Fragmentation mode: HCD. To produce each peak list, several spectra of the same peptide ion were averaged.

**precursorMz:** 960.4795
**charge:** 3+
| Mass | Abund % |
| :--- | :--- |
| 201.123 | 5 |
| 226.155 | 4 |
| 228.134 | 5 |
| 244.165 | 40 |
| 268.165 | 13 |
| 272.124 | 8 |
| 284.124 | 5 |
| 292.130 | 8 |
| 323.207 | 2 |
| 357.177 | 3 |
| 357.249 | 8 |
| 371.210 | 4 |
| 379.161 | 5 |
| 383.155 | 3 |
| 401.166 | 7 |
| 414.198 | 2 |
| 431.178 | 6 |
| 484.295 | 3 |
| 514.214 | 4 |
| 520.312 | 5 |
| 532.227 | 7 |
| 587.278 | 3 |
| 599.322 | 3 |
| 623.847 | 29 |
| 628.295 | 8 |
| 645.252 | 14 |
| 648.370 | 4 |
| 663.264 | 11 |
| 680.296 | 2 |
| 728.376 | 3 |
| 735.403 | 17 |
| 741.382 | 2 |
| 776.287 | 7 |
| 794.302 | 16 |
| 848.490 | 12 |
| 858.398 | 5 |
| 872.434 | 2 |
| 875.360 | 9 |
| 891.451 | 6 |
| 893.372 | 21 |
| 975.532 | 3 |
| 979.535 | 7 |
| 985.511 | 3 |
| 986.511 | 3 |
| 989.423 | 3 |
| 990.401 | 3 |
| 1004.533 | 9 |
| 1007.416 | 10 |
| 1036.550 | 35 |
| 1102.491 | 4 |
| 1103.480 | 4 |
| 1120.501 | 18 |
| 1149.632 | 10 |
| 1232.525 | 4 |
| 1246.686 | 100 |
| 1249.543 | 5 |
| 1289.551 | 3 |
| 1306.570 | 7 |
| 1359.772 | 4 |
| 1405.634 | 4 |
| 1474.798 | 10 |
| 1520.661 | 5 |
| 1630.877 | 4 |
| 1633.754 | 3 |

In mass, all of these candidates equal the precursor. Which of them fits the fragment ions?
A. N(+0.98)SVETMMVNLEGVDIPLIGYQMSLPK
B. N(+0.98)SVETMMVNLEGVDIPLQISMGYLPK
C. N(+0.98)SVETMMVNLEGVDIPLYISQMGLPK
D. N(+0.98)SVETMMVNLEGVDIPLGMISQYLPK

(D)
Matching the b and y ions to the spectrum gives 21 for A, 22 for B, 21 for C and 26 for D.

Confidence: 0.99
Marked peaks: y11+ at 1246.686, y2+ at 244.165, y9+ at 1036.550, y11++ at 623.847, b8+ at 893.372, b10+ at 1120.501, y6+ at 735.403, b7+ at 794.302, b6-H2O+ at 645.252, int(PLG) at 268.165, y7+ at 848.490, b6+ at 663.264, y10+ at 1149.632, b9+ at 1007.416, y13+ at 1474.798, b8-H2O+ at 875.360, int(QY) at 292.130, y3+ at 357.249, int(GVD) at 272.124, int(EGVD) at 401.166, b5+ at 532.227, y8+ at 979.535, b12+ at 1306.570, b4+ at 431.178, int(IS) at 201.123, b3-H2O+ at 284.124, b14+ at 1520.661, b11+ at 1249.543, int(NL) at 228.134, y4+ at 520.312, int(SQY) at 379.161, b13+ at 1405.634, b10-NH3+ at 1103.480, y2-H2O+ at 226.155, y12+ at 1359.772, y15+ at 1630.877, y5+ at 648.370, b11-NH3+ at 1232.525, b10-H2O+ at 1102.491, b5-H2O+ at 514.214, int(NLE) at 357.177, int(PLGMIS) at 599.322, b15+ at 1633.754, y18-NH3++ at 985.511, int(NLEG) at 414.198